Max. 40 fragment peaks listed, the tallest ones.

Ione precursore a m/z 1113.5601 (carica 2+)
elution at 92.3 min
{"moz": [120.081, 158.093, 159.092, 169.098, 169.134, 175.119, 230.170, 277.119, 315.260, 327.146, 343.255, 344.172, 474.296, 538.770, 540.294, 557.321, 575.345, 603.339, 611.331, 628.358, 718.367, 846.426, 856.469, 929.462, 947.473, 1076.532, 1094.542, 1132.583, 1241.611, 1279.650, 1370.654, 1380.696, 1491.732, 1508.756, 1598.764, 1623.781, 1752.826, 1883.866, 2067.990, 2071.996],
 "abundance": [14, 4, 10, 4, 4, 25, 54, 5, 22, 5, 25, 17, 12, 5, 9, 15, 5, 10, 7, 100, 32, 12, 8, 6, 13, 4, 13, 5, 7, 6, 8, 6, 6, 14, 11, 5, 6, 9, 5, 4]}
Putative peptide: [TMT6plex]-IMEDQTFFELDAPVWR
Conf.: high, 99%
Modifications: a TMT 6/10/11-plex tag on the N-terminus
Theoretical neutral mass: 2225.1030 Da
Error: +1.2 ppm
Bond coverage: 12 of 15
Protein: Pyruvate dehydrogenase E1 component subunit beta, mitochondrial (Pdhb, Q7K5K3)
Location: 305-320
Protein's organism: Drosophila melanogaster
Neutral mass: 2225.106 Da
Stretches of unproven order: L10-D11, P13-W15
Assigned peaks: 120.081 = imm. F, 158.093 = y1-NH3, 159.092 = imm. W, 169.098 = internal AP, 175.119 = y1, 230.170 = cleaved tag, 277.119 = internal FE, 315.260 = a1, 343.255 = b1, 344.172 = y2-NH3, 474.296 = b2, 540.294 = y4-NH3, 557.321 = y4, 575.345 = a3, 603.339 = b3, 611.331 = y5-NH3, 628.358 = y5, 718.367 = b4, 846.426 = b5, 856.469 = y7, 929.462 = b6-H2O, 947.473 = b6, 1076.532 = b7-H2O, 1094.542 = b7, 1132.583 = y9, 1241.611 = b8, 1279.650 = y10, 1370.654 = b9, 1380.696 = y11, 1491.732 = y12-NH3, 1508.756 = y12, 1598.764 = b11, 1623.781 = y13, 1752.826 = y14, 1883.866 = y15

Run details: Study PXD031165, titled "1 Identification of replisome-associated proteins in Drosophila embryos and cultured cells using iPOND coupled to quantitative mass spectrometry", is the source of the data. Organism: Drosophila melanogaster. Conditions of this sample: extract: iPOND streptavidin pull-down of EdU-labelled nascent chromatin; multiplexed conditions: EdU pulse and thymidine chase replicates. The digest was prepared with trypsin. Fragmentation type: HCD.